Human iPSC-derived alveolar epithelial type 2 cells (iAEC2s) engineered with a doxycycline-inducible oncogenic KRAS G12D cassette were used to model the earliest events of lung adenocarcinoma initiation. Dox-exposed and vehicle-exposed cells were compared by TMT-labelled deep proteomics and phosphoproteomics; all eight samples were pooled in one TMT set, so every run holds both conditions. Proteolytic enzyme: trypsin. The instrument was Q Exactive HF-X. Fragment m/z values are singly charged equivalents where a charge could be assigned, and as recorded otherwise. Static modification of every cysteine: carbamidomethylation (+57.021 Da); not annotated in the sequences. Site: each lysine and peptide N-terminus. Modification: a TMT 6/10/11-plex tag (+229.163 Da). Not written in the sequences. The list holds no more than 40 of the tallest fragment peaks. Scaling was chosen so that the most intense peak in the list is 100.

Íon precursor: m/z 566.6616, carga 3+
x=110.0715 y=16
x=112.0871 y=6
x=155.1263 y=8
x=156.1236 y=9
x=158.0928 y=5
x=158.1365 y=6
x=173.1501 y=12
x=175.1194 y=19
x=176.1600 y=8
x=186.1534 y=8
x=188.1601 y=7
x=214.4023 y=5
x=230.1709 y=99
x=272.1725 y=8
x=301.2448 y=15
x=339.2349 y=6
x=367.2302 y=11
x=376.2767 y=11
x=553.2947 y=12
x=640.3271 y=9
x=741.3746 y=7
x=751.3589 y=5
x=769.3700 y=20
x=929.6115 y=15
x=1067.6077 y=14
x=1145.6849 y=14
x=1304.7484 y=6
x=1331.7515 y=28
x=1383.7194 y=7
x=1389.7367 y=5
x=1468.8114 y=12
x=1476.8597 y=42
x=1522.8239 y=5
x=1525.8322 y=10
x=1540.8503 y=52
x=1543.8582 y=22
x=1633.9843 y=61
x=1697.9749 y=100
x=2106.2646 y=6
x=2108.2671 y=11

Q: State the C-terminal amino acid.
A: Arginine (R)

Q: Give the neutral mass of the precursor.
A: 1696.963 Da, calculated as (m/z − 1.00728) × 3.

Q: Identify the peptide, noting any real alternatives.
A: HGESELNLKGR
Certainty: 99%

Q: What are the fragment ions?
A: y1 at 175.1194 | y6 at 929.6115 | y8 at 1145.6849 | y10 at 1331.7515 | b1 at 367.2302 | b3 at 553.2947 | b4 at 640.3271 | b5 at 769.3700 | y1-NH3 at 158.0928 | b5-H2O at 751.3589 | a1 at 339.2349 | a5 at 741.3746 | precursor at 1697.9749 | immonium H at 110.0715 | immonium R-NH3 at 112.0871 | tag ion at 230.1709

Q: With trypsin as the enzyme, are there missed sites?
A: Cleavage did not occur after K9; the total is 1.

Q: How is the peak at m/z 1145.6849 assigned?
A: At m/z 1145.6849 the ion is y8, which denotes the last 8 residues (SELNLKGR), charge 1+.

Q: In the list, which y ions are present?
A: y1, y6, y8 and y10.

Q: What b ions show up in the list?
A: b1, b3, b4 and b5.